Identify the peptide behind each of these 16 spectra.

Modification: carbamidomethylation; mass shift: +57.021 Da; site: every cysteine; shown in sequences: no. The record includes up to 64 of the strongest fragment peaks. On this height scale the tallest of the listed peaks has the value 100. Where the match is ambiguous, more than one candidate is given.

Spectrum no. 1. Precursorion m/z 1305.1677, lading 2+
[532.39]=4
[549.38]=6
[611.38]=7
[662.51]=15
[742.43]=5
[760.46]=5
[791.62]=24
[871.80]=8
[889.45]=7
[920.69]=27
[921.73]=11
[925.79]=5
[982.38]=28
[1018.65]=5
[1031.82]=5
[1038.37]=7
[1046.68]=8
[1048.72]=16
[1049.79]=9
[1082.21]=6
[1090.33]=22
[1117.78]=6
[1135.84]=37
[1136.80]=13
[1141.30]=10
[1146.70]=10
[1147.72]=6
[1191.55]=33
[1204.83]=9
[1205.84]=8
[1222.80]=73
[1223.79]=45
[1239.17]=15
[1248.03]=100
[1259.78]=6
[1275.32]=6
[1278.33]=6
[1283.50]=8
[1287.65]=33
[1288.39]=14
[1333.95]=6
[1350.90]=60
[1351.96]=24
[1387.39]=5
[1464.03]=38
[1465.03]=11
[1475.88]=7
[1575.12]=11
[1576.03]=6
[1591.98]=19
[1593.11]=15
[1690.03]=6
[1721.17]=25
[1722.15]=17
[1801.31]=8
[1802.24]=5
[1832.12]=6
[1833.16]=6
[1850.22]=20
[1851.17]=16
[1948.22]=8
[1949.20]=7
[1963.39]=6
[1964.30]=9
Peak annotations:
m/z 1248.03: y21^2+
m/z 1222.80: y10
m/z 1350.90: y11
m/z 1223.79: y10 M+1
m/z 1464.03: y12
m/z 1135.84: y9
m/z 1191.55: y20^2+
m/z 982.38: y16^2+
m/z 920.69: y7
m/z 1721.17: y14
m/z 1351.96: y11 M+1
m/z 791.62: y6
m/z 1090.33: y18^2+
m/z 1850.22: y15
m/z 1591.98: y13
m/z 1722.15: y14 M+1
m/z 1048.72: y8
m/z 1851.17: y15 M+1
m/z 662.51: y5
m/z 1593.11: y13 M+1
m/z 1136.80: y9 M+1
m/z 921.73: y7 M+1
m/z 1465.03: y12 M+1
m/z 1146.70: b10
m/z 1049.79: y8 M+1
m/z 1204.83: y10-H2O
m/z 1046.68: y17^2+
m/z 1948.22: b17
m/z 889.45: b8
m/z 1949.20: b17 M+1
m/z 1147.72: b10 M+1
m/z 1259.78: b11
m/z 1690.03: b15
m/z 1832.12: y15-H2O
m/z 1117.78: y9-H2O
m/z 1333.95: y11-NH3
m/z 549.38: y4
m/z 1018.65: b9
m/z 760.46: b7
m/z 742.43: b7-H2O
m/z 925.79: y15^2+
m/z 532.39: y4-NH3
Leading candidate: DLTTSEIEEQIKSSKEELFNLR
ID confidence: confident, 99%
Precursor mass error: -0.9 ppm
Bond coverage: 17 of 21
Protein's organism: Staphylococcus aureus
Precursor neutral mass: 2608.321 Da
Order taken from the database: F19-R22

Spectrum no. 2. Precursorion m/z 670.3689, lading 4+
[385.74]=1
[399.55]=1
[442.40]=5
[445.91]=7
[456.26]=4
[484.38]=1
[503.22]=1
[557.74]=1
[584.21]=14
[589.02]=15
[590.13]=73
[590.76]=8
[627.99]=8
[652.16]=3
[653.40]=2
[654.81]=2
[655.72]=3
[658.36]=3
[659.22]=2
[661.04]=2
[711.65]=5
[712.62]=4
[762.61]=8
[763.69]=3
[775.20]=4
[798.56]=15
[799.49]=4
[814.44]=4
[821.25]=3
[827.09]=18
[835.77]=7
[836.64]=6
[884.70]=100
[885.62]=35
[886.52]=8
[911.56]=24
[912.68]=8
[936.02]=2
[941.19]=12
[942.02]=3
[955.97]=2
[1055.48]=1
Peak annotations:
m/z 884.70: y15^2+
m/z 590.13: y15^3+
m/z 911.56: b8
m/z 827.09: y21^3+ or y14-H2O^2+
m/z 798.56: b7
m/z 584.21: y15-H2O^3+
m/z 941.19: y16^2+
m/z 627.99: y16^3+
m/z 762.61: y13^2+
m/z 912.68: b8 M+1
m/z 799.49: b7 M+1
m/z 456.26: b8^2+
Leading candidate: SLINKEILPFTAQAFDPKKDQFK
ID confidence: probable, 90%
Precursor mass error: -0.5 ppm
Bond coverage: 3 of 22
Protein's organism: Staphylococcus aureus
Precursor neutral mass: 2677.446 Da
Order taken from the database: S1-I7, P9-F10, T11-K23

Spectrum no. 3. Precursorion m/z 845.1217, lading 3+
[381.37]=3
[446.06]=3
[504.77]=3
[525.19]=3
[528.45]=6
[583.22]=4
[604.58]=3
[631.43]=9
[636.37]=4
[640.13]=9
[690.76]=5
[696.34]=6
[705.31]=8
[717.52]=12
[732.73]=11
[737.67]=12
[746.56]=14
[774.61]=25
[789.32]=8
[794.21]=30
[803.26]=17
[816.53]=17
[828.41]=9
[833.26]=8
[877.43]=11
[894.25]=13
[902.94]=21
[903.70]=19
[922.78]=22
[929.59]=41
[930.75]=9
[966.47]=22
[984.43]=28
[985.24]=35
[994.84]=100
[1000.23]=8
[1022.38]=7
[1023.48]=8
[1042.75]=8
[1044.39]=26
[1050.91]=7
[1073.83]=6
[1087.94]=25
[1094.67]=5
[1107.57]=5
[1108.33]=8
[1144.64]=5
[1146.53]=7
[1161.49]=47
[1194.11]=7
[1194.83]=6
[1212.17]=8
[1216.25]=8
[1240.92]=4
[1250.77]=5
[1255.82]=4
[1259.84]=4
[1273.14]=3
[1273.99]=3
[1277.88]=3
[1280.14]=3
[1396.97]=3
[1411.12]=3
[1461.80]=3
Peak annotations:
m/z 994.84: y21^2+
m/z 1161.49: y24^2+
m/z 929.59: y9
m/z 794.21: b17-H2O^2+
m/z 1044.39: y22^2+
m/z 1087.94: y23^2+
m/z 774.61: y24^3+
m/z 922.78: y19^2+
m/z 966.47: y20^2+ or b20^2+
m/z 803.26: b17^2+
m/z 816.53: y8
m/z 746.56: b16^2+
m/z 894.25: y18^2+
m/z 737.67: b16-H2O^2+
m/z 717.52: y7
m/z 930.75: y9 M+1
m/z 1042.75: y10
m/z 1194.11: b25^2+
m/z 528.45: b5-H2O
m/z 1144.64: b24^2+
Leading candidate: VIFSVGSGGNTGADKTIIVDLDGAVK
ID confidence: confident, 99%
Precursor mass error: -0.1 ppm
Bond coverage: 12 of 25
Protein's organism: Staphylococcus aureus
Precursor neutral mass: 2532.343 Da
Order taken from the database: V1-I2, G6-S7, G9-T16, D20-A24

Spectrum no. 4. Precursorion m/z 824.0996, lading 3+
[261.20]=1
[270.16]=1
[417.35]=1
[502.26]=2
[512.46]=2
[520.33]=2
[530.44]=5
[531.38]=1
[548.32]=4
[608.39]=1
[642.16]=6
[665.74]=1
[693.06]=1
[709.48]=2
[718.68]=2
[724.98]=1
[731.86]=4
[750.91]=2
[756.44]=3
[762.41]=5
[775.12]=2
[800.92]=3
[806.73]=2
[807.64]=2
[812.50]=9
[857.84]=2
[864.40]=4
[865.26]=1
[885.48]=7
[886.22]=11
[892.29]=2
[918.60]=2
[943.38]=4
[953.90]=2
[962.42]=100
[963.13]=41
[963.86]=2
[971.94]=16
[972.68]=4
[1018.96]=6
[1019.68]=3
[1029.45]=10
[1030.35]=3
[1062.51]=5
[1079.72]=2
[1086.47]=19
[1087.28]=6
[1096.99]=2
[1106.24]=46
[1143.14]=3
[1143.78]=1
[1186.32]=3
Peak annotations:
m/z 962.42: b19^2+
m/z 1106.24: b11
m/z 963.13: y18^2+
m/z 530.44: y4-H2O
m/z 548.32: y4
m/z 918.60: y8
m/z 531.38: y4-H2O M+1
Leading candidate: SENTNATLFGAMMALLGSLLLFR
ID confidence: probable, 90%
Precursor mass error: +0.4 ppm
Bond coverage: 4 of 22
Protein's organism: Staphylococcus aureus
Precursor neutral mass: 2469.277 Da
Order taken from the database: S1-N5, A6-A11, M12-L15, L16-L19, L20-R23

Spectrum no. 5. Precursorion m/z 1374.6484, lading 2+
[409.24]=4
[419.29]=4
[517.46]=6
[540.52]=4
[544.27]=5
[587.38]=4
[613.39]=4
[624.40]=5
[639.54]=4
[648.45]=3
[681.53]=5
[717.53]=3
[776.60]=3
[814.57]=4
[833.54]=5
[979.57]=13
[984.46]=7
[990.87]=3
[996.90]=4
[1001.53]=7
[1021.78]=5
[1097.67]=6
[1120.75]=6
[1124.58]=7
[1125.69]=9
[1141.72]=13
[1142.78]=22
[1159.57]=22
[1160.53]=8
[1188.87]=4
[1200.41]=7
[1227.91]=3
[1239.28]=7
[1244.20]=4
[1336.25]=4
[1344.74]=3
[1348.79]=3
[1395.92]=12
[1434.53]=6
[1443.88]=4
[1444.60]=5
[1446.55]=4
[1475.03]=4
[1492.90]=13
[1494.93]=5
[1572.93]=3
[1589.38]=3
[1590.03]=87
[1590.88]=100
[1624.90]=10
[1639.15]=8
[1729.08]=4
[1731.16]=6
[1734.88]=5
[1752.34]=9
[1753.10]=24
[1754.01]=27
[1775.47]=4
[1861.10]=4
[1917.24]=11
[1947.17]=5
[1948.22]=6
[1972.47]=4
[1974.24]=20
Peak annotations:
m/z 1590.88: y13 M+1
m/z 1590.03: y13
m/z 1754.01: y14 M+1
m/z 1753.10: y14
m/z 1159.57: b11
m/z 1142.78: b11-NH3
m/z 979.57: b10-NH3
m/z 1492.90: y12
m/z 1141.72: b11-H2O
m/z 1395.92: y11
m/z 1160.53: b11 M+1
m/z 517.46: b5
m/z 1948.22: b18 M+1
m/z 833.54: b9
m/z 1947.17: b18
m/z 1734.88: y14-H2O
m/z 587.38: b6-NH3
m/z 409.24: y3
m/z 639.54: y5
m/z 1729.08: b16
m/z 1572.93: y13-NH3
m/z 776.60: b8
Leading candidate: ALFNASATGYYPPDLFMSYTEVYK
ID confidence: probable, 90%
Precursor mass error: -0.2 ppm
Bond coverage: 11 of 23
Protein's organism: Staphylococcus aureus
Precursor neutral mass: 2747.282 Da
Order taken from the database: A1-A5, S6-T8, D14-F16, M17-S18, T20-E21, V22-K24

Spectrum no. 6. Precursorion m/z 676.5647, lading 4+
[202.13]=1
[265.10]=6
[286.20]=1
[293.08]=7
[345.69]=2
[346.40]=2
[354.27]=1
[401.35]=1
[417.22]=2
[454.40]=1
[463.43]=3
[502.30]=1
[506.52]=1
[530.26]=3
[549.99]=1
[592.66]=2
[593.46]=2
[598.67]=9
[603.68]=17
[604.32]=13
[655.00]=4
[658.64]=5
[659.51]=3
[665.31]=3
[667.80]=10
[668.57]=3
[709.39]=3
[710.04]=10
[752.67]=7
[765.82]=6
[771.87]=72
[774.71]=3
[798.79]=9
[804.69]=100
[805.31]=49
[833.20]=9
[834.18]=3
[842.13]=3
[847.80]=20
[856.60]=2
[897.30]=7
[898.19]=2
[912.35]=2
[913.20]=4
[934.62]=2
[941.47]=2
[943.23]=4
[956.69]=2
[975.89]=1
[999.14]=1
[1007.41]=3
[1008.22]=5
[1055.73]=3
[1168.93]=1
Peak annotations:
m/z 804.69: y21^3+
m/z 847.80: y22^3+
m/z 603.68: y15^3+
m/z 798.79: y21-H2O^3+ or y21-NH3^3+
m/z 293.08: b2
m/z 265.10: a2
m/z 943.23: b16^2+
m/z 655.00: b11^2+
m/z 1007.41: b17^2+
m/z 345.69: y6^2+
Leading candidate: YEVGEGMEKREENFADEVKGQMK
ID confidence: confident, 99%
Precursor mass error: -0.7 ppm
Bond coverage: 6 of 22
Protein's organism: Staphylococcus aureus
Precursor neutral mass: 2702.230 Da
Order taken from the database: V3-E8, K9-E11, E12-D16, V18-K23

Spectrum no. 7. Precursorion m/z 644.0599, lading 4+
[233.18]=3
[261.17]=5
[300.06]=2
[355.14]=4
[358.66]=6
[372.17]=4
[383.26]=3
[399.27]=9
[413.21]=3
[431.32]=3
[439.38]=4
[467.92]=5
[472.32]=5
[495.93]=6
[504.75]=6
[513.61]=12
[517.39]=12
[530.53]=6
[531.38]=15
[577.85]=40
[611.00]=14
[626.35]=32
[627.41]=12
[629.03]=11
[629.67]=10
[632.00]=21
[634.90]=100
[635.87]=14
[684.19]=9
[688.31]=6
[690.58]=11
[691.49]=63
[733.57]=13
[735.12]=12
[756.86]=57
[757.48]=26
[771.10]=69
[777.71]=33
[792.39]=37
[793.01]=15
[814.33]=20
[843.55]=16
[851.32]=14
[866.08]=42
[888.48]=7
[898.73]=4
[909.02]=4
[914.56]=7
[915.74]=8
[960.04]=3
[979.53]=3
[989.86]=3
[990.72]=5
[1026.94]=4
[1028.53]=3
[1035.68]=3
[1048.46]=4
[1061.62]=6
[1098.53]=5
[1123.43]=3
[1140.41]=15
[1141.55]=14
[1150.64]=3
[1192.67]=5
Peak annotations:
m/z 634.90: y10^2+
m/z 691.49: y11^2+
m/z 756.86: y12^2+
m/z 866.08: y14^2+
m/z 577.85: y14^3+
m/z 792.39: y13^2+
m/z 814.33: y6
m/z 843.55: b7
m/z 531.38: b9^2+
m/z 611.00: y15^3+
m/z 915.74: y15^2+
m/z 495.93: b8^2+
m/z 1061.62: b9
m/z 1192.67: b10
m/z 1048.46: y8
Leading candidate: TIHNDYVFAMIGYHPDYEFLK
ID confidence: probable, 90%
Precursor mass error: +0.3 ppm
Bond coverage: 8 of 20
Protein's organism: Staphylococcus aureus
Precursor neutral mass: 2572.210 Da
Order taken from the database: T1-Y6, G12-Y13, H14-P15, D16-K21

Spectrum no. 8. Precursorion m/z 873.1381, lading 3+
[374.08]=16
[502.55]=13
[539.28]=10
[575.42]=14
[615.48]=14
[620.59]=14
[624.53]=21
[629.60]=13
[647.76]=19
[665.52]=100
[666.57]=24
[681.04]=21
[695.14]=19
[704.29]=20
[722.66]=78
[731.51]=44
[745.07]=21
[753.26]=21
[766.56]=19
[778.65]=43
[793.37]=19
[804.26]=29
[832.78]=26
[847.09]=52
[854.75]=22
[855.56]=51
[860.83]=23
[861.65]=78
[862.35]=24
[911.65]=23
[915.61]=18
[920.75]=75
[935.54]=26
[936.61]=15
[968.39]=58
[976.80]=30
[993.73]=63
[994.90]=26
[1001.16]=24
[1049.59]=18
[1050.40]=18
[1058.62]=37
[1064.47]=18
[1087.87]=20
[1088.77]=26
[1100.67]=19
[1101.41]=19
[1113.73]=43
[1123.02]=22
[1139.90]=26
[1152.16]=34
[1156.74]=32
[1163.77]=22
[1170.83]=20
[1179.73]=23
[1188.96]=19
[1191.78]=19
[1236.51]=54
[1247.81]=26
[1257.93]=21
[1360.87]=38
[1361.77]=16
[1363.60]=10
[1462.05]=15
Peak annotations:
m/z 665.52: y5
m/z 722.66: b15-H2O^2+
m/z 920.75: b18^2+
m/z 993.73: y8
m/z 968.39: b19-H2O^2+
m/z 1236.51: b23^2+
m/z 731.51: b15^2+
m/z 778.65: y6
m/z 1113.73: b21-H2O^2+
m/z 1360.87: b14
m/z 1058.62: b20^2+
m/z 1156.74: y9
m/z 804.26: b16-H2O^2+
m/z 1247.81: b13
m/z 994.90: y8 M+1
m/z 666.57: y5 M+1
m/z 911.65: b18-H2O^2+
m/z 1179.73: b22^2+
m/z 1123.02: b21^2+
m/z 681.04: b14^2+
m/z 624.53: b13^2+
m/z 1170.83: b22-H2O^2+
m/z 1361.77: b14 M+1
m/z 1462.05: b15
m/z 615.48: b13-H2O^2+
m/z 629.60: y10^2+
m/z 502.55: y4
Leading candidate: NATIAIAVGHELGLTYNTIYQNLK
ID confidence: probable, 90%
Precursor mass error: +0.5 ppm
Bond coverage: 10 of 23
Protein's organism: Staphylococcus aureus
Precursor neutral mass: 2616.392 Da
Order taken from the database: N1-G13, N17-T18

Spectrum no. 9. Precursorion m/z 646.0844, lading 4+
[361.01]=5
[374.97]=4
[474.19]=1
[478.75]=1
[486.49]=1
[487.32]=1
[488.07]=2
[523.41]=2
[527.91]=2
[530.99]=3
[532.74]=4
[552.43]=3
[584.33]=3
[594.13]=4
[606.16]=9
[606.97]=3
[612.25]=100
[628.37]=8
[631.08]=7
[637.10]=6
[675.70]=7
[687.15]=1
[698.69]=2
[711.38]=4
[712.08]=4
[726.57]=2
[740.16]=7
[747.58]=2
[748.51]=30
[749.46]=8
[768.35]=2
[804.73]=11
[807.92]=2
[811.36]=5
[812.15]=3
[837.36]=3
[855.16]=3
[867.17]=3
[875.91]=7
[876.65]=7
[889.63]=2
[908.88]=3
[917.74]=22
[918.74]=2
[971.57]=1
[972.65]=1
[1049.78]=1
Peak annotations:
m/z 612.25: y16^3+
m/z 748.51: b6
m/z 917.74: y16^2+
m/z 804.73: y14^2+
m/z 606.16: y16-H2O^3+
m/z 749.46: b6 M+1
m/z 594.13: y11^2+
m/z 552.43: b9^2+
Leading candidate: SFREEVPEEEYTIDIGKANVKK
ID confidence: probable, 90%
Precursor mass error: +0.5 ppm
Bond coverage: 4 of 21
Precursor neutral mass: 2580.308 Da
Order taken from the database: S1-V6, P7-E8, E10-Y11, T12-K22

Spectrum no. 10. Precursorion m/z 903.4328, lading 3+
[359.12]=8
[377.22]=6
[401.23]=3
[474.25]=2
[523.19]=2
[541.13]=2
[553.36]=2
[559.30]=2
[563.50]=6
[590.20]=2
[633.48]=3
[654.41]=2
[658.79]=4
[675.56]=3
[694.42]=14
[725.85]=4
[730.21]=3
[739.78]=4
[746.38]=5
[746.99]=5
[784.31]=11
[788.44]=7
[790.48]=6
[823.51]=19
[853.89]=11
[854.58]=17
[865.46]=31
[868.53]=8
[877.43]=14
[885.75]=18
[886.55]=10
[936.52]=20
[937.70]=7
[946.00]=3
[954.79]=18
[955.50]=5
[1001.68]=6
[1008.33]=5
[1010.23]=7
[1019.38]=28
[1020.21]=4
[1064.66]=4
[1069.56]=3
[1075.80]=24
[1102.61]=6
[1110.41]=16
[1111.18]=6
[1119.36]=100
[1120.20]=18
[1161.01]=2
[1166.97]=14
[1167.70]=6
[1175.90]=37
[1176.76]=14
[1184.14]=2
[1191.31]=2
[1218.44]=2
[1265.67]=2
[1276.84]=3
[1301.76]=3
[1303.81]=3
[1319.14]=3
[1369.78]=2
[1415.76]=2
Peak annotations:
m/z 1119.36: y20^2+
m/z 1175.90: y21^2+
m/z 865.46: y23^3+
m/z 1019.38: y18^2+
m/z 1075.80: y19^2+
m/z 936.52: y8
m/z 823.51: y7
m/z 954.79: y17^2+
m/z 854.58: y15^2+ or b8-H2O
m/z 1110.41: y20-H2O^2+ or y20-NH3^2+
m/z 694.42: y6
m/z 1166.97: b21^2+ or y21-H2O^2+
m/z 784.31: y21^3+
m/z 359.12: b3
m/z 937.70: y8 M+1
m/z 563.50: y5
m/z 790.48: y14^2+
m/z 1001.68: b9
m/z 377.22: y3
m/z 1008.33: b18^2+
m/z 1064.66: y9
m/z 725.85: y13^2+
m/z 633.48: y11^2+
m/z 1265.67: y11
m/z 559.30: b5
m/z 654.41: b6-H2O
m/z 474.25: y4-H2O
Leading candidate: DGWISLEAEKENASNKLEMADTTR
ID confidence: confident, 99%
Precursor mass error: +0.2 ppm
Bond coverage: 16 of 23
Protein's organism: Staphylococcus aureus
Precursor neutral mass: 2707.277 Da
Order taken from the database: G2-W3, A8-E9, N12-A13, S14-N15, A20-D21, T22-R24

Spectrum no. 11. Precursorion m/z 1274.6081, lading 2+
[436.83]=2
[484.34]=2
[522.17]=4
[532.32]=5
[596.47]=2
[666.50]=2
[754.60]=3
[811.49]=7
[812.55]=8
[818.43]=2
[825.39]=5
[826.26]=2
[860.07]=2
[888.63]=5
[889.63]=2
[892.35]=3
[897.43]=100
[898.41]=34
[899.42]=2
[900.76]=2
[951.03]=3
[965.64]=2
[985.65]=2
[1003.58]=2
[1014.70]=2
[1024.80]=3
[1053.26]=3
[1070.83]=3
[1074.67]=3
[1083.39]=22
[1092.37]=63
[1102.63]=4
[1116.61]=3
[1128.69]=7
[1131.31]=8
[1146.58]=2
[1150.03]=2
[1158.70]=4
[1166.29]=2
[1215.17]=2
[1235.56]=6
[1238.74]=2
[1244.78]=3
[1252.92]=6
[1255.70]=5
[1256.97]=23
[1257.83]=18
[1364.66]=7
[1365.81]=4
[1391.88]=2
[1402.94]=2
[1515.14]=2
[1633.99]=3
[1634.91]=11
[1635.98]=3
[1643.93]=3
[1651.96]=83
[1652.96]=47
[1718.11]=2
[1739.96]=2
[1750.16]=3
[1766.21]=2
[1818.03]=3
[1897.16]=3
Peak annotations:
m/z 897.43: b7
m/z 1651.96: y15
m/z 1092.37: y19^2+
m/z 1652.96: y15 M+1
m/z 898.41: b7 M+1
m/z 1083.39: y19-H2O^2+
m/z 1634.91: y15-NH3
m/z 1131.31: b20^2+
m/z 1255.70: y12-NH3
m/z 888.63: y8
m/z 532.32: y4
m/z 1158.70: y11
m/z 522.17: b4
m/z 1633.99: y15-H2O
m/z 1635.98: y15-NH3 M+1
m/z 985.65: y9-NH3
m/z 889.63: y8 M+1
Leading candidate: SYDRPYDHLENGVNGVTVEDIR
ID confidence: confident, 99%
Precursor mass error: +1.0 ppm
Bond coverage: 7 of 21
Protein's organism: Staphylococcus aureus
Precursor neutral mass: 2547.202 Da
Order taken from the database: S1-D3, P5-D7, H8-N11, G12-N14, G15-V18, E19-D20, I21-R22

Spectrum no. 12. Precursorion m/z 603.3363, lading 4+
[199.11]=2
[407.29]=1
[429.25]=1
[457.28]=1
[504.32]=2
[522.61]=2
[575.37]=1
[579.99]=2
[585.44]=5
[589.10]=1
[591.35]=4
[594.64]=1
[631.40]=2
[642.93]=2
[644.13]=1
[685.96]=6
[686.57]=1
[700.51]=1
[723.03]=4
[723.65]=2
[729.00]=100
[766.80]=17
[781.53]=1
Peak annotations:
m/z 729.00: y18^3+
m/z 766.80: y19^3+
m/z 685.96: y17^3+
m/z 522.61: y9^2+
m/z 199.11: a2
m/z 642.93: y16^3+
Leading candidate: IIEENRQQIQDTLNKDIVIK
ID confidence: probable, 90%
Precursor mass error: -2.8 ppm
Bond coverage: 5 of 19
Protein's organism: Staphylococcus aureus
Precursor neutral mass: 2409.316 Da
Order taken from the database: N5-D11, T12-K20

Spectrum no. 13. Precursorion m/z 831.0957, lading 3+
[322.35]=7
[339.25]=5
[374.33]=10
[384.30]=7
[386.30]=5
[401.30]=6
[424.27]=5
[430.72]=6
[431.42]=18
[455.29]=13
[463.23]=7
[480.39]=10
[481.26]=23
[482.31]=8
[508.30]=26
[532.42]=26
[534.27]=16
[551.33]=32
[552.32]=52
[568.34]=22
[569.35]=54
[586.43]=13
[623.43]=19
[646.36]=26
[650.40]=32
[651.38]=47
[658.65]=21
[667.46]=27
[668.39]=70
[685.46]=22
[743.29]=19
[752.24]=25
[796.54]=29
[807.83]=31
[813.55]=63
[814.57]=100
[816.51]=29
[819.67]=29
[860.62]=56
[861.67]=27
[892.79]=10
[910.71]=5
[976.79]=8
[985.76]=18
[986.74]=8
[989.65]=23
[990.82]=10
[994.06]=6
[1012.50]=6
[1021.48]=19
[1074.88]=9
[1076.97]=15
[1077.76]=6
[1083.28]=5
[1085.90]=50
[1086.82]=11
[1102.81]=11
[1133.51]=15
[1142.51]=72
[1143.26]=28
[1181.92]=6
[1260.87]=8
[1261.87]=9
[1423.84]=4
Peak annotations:
m/z 1142.51: y20^2+
m/z 860.62: y8
m/z 552.32: y15^3+ or y10^2+
m/z 1085.90: y19^2+
m/z 816.51: b14^2+
m/z 861.67: y8 M+1
m/z 752.24: b13^2+
m/z 989.65: y9
m/z 1021.48: y18^2+
m/z 985.76: y17^2+
m/z 1102.81: b20^2+ or y10
m/z 892.79: y16^2+
m/z 990.82: y9 M+1
m/z 1260.87: y12
m/z 322.35: b3
m/z 430.72: y8^2+
Leading candidate: AHIEAWEKEHGTIEPGTFVALR
ID confidence: probable, 90%
Precursor mass error: -0.1 ppm
Bond coverage: 8 of 21
Protein's organism: Staphylococcus aureus
Precursor neutral mass: 2490.265 Da
Order taken from the database: A1-H2, E7-H10, G11-I13, P15-R22

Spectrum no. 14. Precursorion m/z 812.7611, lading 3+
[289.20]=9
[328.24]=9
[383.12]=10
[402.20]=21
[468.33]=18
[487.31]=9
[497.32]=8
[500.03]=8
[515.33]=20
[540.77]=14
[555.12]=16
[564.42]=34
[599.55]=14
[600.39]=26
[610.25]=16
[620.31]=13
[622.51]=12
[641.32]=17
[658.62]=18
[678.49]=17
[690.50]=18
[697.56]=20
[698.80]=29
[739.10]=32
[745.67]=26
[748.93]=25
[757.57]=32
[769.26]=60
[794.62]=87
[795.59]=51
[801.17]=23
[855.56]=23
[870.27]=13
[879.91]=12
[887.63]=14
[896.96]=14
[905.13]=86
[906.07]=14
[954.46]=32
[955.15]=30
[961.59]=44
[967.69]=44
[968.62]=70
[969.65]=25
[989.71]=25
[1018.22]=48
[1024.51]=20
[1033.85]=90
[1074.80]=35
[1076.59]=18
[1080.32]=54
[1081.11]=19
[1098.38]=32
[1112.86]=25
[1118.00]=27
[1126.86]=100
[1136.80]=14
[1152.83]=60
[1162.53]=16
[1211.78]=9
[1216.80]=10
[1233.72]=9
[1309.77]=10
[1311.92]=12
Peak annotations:
m/z 1152.83: b22^2+
m/z 1018.22: b20^2+
m/z 961.59: b19^2+
m/z 1074.80: b21^2+
m/z 564.42: b12^2+
m/z 1098.38: y21^2+
m/z 748.93: b16^2+
m/z 402.20: y3
m/z 515.33: y4
m/z 468.33: b4
m/z 678.49: y5
m/z 879.91: b18^2+
m/z 1309.77: y11
m/z 289.20: y2
m/z 497.32: y4-H2O
Leading candidate: QIIISMGAGANAALNAFDYIIRN
ID confidence: probable, 90%
Precursor mass error: -0.7 ppm
Bond coverage: 9 of 22
Protein's organism: Staphylococcus aureus
Precursor neutral mass: 2435.261 Da
Order taken from the database: Q1-I2, S5-A12, A13-A16, F17-D18

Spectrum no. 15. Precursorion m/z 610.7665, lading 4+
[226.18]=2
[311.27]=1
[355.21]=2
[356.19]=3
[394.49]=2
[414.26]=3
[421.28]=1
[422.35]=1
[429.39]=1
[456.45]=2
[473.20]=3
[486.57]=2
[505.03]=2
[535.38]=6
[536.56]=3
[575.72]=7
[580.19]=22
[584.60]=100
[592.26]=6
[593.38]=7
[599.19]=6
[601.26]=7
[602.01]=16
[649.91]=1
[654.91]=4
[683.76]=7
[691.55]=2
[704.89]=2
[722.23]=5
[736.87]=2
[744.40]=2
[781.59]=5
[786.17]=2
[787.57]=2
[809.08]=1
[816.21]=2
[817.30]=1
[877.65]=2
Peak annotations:
m/z 580.19: y4
m/z 722.23: b6
m/z 355.21: y5^2+
Leading candidate: DKDSEFYSPTMANMNEYELR
ID confidence: probable, 90%
Precursor mass error: +0.4 ppm
Bond coverage: 3 of 19
Protein's organism: Staphylococcus aureus
Precursor neutral mass: 2439.037 Da
Order taken from the database: D1-F6, Y7-N15, Y17-R20

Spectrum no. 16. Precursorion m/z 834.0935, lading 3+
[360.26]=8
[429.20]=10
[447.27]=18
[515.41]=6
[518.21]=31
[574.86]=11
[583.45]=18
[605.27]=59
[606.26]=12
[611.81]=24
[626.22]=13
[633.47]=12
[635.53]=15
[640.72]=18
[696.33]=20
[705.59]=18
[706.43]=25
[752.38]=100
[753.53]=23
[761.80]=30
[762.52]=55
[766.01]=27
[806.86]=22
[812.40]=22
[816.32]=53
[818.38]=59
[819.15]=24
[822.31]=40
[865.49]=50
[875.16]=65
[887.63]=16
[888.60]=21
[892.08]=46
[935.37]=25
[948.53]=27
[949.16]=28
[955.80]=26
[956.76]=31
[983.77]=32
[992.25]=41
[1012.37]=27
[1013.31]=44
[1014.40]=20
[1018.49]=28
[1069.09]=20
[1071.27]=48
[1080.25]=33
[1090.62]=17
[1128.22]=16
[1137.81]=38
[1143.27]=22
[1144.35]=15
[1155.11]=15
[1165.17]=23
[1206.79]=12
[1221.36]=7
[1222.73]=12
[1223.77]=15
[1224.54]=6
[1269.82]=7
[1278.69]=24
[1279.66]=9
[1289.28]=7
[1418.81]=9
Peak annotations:
m/z 752.38: y8
m/z 875.16: b14^2+
m/z 818.38: b13^2+
m/z 605.27: y7
m/z 865.49: y9
m/z 1071.27: b18^2+
m/z 992.25: b16^2+
m/z 1137.81: y20^2+
m/z 1080.25: y19^2+
m/z 518.21: y6
m/z 761.80: b12^2+
m/z 1018.49: b17-H2O^2+
m/z 948.53: b15^2+
m/z 1278.69: b10
m/z 611.81: y12^2+
m/z 753.53: y8 M+1
m/z 447.27: y5
m/z 583.45: b9^2+
m/z 1090.62: b19-H2O^2+
m/z 1128.22: b20^2+
m/z 606.26: y7 M+1
m/z 1222.73: y12
m/z 429.20: y5-H2O
m/z 1279.66: b10 M+1
m/z 360.26: y4
Leading candidate: IIDYCTENRLPFILFSASGGAR
ID confidence: confident, 99%
Precursor mass error: +0.3 ppm
Bond coverage: 12 of 21
Protein's organism: Staphylococcus aureus
Precursor neutral mass: 2499.259 Da
Order taken from the database: Y4-R9, P11-F12, A21-R22

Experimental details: Sample organism: Staphylococcus aureus subsp. aureus str. Newman. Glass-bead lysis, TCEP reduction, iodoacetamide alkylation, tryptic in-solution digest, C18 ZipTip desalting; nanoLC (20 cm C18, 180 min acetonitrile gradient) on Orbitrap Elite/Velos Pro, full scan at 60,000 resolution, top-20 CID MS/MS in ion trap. Proteins were cut into peptides with trypsin. Low-resolution MS/MS; allow 0.5 m/z on fragment masses.